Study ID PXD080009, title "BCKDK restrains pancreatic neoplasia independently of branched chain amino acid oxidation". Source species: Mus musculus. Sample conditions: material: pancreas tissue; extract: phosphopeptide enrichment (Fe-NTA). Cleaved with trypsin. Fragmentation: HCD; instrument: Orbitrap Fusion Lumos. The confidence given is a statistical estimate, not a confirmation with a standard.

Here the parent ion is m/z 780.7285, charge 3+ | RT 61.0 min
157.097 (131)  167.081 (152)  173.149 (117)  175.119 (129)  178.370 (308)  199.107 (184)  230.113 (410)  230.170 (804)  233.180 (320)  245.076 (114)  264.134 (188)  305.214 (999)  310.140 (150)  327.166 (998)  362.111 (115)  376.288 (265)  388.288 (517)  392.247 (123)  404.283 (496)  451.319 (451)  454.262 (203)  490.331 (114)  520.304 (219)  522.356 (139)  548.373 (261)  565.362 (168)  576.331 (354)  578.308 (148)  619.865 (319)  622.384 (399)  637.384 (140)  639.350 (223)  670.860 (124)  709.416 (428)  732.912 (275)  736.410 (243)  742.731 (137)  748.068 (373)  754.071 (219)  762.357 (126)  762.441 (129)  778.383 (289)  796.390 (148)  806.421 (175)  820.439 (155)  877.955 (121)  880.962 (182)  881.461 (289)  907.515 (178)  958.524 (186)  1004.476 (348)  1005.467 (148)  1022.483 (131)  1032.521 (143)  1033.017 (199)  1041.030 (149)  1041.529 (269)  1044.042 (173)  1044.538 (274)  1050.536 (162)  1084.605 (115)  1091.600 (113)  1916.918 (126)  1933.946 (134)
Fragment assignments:
| m/z | ion |
|---|---|
| 230.11 | y2 |
| 327.17 | y3 |
| 404.28 | b1 |
| 576.33 | b3 |
| 806.42 | b5 |
| 619.87 | b6^2 |
| 732.91 | b8^2 |
| 310.14 | y3-NH3 |
| 778.38 | y7-H3PO4 |
| 1004.48 | y9-H3PO4 |
| 958.52 | b12-H3PO4^2 |
| 376.29 | a1 |
| 748.07 | precursor-H3PO4^3 |
| 362.11 | internal S(ph)PP |
| 305.21 | intact tag |
Ranking: {"(tmtpro)-VGDTEK(tmtpro)PEPERS(ph)PPN": "98%"}
Modified residues: a TMTpro tag on the N-terminus, a TMTpro tag on K6 and phosphorylation on S12 | Formula: C85[13C]14H161N22[15N]4O36P | Monoisotopic mass: 2339.1656 Da | Error: -0.8 ppm | Intensity explained: 36% | Bonds covered: 7 of 14 | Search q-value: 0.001 | Protein match: Splicing factor C9orf78 homolog (Q3TQI7) | Protein positions: 250-264